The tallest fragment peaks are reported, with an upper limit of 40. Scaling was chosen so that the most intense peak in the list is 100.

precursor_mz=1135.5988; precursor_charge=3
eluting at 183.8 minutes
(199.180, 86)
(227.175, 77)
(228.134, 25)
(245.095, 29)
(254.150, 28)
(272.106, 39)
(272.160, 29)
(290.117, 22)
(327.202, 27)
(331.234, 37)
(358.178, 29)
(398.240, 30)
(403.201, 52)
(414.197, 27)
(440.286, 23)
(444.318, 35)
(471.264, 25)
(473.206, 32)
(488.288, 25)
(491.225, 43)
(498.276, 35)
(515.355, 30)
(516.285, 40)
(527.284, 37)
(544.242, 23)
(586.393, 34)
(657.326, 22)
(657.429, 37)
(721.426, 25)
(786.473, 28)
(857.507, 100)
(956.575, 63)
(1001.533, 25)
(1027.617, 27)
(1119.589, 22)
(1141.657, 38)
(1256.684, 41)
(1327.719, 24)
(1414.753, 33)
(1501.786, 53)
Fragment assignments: 331.234 y3 +ALK, 444.318 y4 +L, 515.355 y5 +A, 586.393 y6 +A, 657.429 y7 +A, 786.473 y8 +E, 857.507 y9 +A, 956.575 y10 +V, 1027.617 y11 +A, 1141.657 y12 +N, 1256.684 y13 +D, 1327.719 y14 +A, 1414.753 y15 +S, 1501.786 y16 +S, 227.175 b2 +IL, 516.285 b5 +GTM, 1119.589 b11, 498.276 b5-H2O, 199.180 a2, 488.288 a5, 228.134 LGG internal, 245.095 PM[Oxidation] internal, 254.150 LGT-H2O internal, 272.106 GTM-H2O internal, 272.160 LGT internal, 290.117 GTM internal, 327.202 AAAL internal, 358.178 PM[Oxidation]I internal, 403.201 LGTM internal, 473.206 PM[Oxidation]ID internal, 544.242 PM[Oxidation]IDA internal, 657.326 PM[Oxidation]IDAL internal
Putative peptide: ILGTMLGGYNVKPM[Oxidation]IDALSSADNAVAEAAALALK [99%]
Modifications: oxidation on M14; Formula: C149H250N38O48S2; Calculated mass: 3403.7731 Da; Precursor mass error: +0.4 ppm; Cleavages seen: 17 of 33; From protein: Aconitate hydratase B (acn, Q8KEY9); Protein's organism: Chlorobaculum tepidum

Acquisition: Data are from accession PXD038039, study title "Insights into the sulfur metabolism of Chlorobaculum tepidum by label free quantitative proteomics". The biological material was derived from Chlorobaculum tepidum TLS. Recorded for this sample: material: whole cell lysate; time: 20 hours post incubation. The proteins underwent trypsin digestion. Fragmented using HCD.